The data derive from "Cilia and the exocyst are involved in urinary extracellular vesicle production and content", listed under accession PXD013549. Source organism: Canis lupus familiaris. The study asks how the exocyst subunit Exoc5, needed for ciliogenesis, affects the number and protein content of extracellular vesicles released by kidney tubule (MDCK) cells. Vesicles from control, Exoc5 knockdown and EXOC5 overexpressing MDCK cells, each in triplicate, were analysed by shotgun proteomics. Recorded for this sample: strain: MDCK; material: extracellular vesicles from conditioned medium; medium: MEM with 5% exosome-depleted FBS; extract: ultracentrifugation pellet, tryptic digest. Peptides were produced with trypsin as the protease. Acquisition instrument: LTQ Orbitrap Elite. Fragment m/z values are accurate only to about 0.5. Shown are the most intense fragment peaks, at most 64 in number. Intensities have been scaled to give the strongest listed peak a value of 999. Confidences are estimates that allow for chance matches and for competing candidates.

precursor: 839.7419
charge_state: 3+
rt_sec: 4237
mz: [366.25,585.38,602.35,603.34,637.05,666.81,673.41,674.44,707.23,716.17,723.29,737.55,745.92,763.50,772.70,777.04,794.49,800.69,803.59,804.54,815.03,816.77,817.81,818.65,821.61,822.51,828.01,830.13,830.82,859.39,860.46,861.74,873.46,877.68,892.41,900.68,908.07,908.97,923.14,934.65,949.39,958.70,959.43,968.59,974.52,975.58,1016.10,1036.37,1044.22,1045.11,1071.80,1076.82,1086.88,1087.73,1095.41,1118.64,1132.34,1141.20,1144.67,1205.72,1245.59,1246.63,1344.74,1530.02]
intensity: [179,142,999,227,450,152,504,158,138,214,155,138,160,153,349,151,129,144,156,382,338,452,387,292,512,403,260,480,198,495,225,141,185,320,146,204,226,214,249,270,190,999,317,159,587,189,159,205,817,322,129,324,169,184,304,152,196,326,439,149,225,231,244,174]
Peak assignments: [(602.35, "y5+"), (673.41, "y6+"), (859.39, "y7+"), (974.52, "y8+"), (1087.73, "y9+"), (1144.67, "y10+"), (1245.59, "y11+"), (1344.74, "y12+"), (1076.82, "y19++"), (1141.20, "y20++"), (366.25, "b3+"), (873.46, "b7+"), (637.05, "b11++"), (716.17, "b13++"), (772.70, "b14++"), (830.13, "b15++"), (923.14, "b16++"), (958.70, "b17++"), (1071.80, "b19++"), (585.38, "y5-NH3+"), (1132.34, "y20-H2O++"), (763.50, "b14-H2O++"), (603.34, "y5+ M+1"), (674.44, "y6+ M+1"), (860.46, "y7+ M+1"), (975.58, "y8+ M+1")]
Interpretation: VHELKEHN[Deamidated]GQVTGIDWAPESNR (confidence 0.95)
Cleavages seen: 12 of 21 | Neutral mass: 2516.204 Da